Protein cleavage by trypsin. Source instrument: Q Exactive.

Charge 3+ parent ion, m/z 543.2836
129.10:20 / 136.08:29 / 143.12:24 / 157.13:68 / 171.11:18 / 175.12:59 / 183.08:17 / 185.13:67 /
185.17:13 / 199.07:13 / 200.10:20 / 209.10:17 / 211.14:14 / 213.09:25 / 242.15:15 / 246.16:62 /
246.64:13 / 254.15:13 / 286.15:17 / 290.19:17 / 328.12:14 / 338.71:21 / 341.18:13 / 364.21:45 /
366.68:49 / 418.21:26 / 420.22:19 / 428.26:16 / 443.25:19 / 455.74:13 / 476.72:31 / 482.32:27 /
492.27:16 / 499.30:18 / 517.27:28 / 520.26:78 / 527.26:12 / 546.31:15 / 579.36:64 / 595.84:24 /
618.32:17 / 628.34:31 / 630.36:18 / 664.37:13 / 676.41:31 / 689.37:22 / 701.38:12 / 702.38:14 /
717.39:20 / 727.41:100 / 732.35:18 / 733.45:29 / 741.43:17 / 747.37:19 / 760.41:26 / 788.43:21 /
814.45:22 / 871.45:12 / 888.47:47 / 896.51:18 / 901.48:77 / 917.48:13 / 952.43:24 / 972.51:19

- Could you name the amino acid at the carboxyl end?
  It is arginine (R).

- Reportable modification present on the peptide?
  Yes; acetylation on the N-terminus.

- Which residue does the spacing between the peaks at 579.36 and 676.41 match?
  Gap: 97.05 | Match: proline (P) | Residue mass: 97.05

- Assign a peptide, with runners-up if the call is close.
  - (ac)-SRPHPDYGPPPPLR - secure, 99%

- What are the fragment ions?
  520.26 (b4), 579.36 (y5), 175.12 (y1), 366.68 (b6 2+), 476.72 (b8 2+), 676.41 (y6), 136.08 (imm. Y), 952.43 (b8), 338.71 (y6 2+), 732.35 (b6), 896.51 (y8), 290.19 (y5 2+), 286.15 (b2), 492.27 (a4)

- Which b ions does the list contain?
  b2, b4, b6 and b8.

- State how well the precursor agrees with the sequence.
  Calculated m/z 543.2828 implies an error of +1.4 ppm.

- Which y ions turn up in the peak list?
  y1, y5, y6 and y8.

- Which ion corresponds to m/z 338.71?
  Identity of m/z 338.71: y6 2+ - the last 6 residues (PPPPLR), charge 2+.